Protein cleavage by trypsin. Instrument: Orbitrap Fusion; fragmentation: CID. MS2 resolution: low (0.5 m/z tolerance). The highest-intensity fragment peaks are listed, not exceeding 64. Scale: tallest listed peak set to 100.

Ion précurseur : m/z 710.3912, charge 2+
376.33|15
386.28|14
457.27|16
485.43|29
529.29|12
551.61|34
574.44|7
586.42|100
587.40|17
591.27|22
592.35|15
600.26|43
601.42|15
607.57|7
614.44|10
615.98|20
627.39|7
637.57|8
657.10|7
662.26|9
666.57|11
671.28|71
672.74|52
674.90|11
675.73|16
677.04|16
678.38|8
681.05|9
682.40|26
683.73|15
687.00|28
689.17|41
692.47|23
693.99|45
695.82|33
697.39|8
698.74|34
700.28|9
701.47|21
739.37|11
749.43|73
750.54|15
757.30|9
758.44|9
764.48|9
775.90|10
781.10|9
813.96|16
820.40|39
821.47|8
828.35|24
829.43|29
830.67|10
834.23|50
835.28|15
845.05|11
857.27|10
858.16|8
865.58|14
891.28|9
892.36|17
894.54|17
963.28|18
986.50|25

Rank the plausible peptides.
[Acetyl]-M[Oxidation]EPLAAYPLK[TMT6plex] (firm, 99%)

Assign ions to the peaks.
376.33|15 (y1)
386.28|14 (unknown)
457.27|16 (unknown)
485.43|29 (unknown)
529.29|12 (b4)
551.61|34 (y8++)
574.44|7 (unknown)
586.42|100 (y3)
587.40|17 (y3 iso1)
591.27|22 (unknown)
592.35|15 (unknown)
600.26|43 (b5)
601.42|15 (b5 iso1)
607.57|7 (unknown)
614.44|10 (unknown)
615.98|20 (y9++)
627.39|7 (unknown)
637.57|8 (unknown)
657.10|7 (unknown)
662.26|9 (unknown)
666.57|11 (unknown)
671.28|71 (b6)
672.74|52 (unknown)
674.90|11 (unknown)
675.73|16 (unknown)
677.04|16 (unknown)
678.38|8 (unknown)
681.05|9 (unknown)
682.40|26 (unknown)
683.73|15 (unknown)
687.00|28 (unknown)
689.17|41 (unknown)
692.47|23 (unknown)
693.99|45 (unknown)
695.82|33 (unknown)
697.39|8 (unknown)
698.74|34 (unknown)
700.28|9 (unknown)
701.47|21 (p-H2O++)
739.37|11 (unknown)
749.43|73 (y4)
750.54|15 (y4 iso1)
757.30|9 (unknown)
758.44|9 (unknown)
764.48|9 (unknown)
775.90|10 (unknown)
781.10|9 (unknown)
813.96|16 (unknown)
820.40|39 (y5)
821.47|8 (y5 iso1)
828.35|24 (unknown)
829.43|29 (unknown)
830.67|10 (unknown)
834.23|50 (b7)
835.28|15 (b7 iso1)
845.05|11 (unknown)
857.27|10 (unknown)
858.16|8 (unknown)
865.58|14 (unknown)
891.28|9 (unknown)
892.36|17 (unknown)
894.54|17 (unknown)
963.28|18 (unknown)
986.50|25 (unknown)

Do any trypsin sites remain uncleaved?
None.

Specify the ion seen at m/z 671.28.
The peak at m/z 671.28 belongs to b6, i.e. the first 6 residues (MEPLAA), charge 1+.